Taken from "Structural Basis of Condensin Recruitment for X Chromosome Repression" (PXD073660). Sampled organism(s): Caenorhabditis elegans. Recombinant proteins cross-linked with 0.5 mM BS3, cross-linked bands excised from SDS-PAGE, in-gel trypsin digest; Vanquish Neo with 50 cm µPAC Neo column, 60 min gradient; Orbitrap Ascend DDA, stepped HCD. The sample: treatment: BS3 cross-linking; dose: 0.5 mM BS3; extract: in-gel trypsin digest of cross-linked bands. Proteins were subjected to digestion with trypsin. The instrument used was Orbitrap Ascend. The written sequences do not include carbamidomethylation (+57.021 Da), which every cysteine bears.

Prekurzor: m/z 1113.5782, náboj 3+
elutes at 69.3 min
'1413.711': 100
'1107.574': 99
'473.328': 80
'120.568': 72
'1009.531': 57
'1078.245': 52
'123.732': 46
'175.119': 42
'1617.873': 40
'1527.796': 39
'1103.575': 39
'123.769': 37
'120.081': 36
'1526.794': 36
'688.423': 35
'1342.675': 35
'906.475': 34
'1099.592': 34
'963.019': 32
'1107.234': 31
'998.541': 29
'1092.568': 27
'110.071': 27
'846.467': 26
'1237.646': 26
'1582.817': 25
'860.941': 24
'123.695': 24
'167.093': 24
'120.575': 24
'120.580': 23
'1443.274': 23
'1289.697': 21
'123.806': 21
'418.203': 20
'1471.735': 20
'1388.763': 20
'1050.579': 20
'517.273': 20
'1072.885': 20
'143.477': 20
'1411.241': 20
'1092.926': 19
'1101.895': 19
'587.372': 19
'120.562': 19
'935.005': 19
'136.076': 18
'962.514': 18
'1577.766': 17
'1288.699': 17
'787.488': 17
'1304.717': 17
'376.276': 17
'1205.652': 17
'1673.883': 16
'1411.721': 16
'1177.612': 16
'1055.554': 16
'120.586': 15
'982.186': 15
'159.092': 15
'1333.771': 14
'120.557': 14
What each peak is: no ion series assigned
Sequence: unidentified
Precursor neutral mass: 3337.713 Da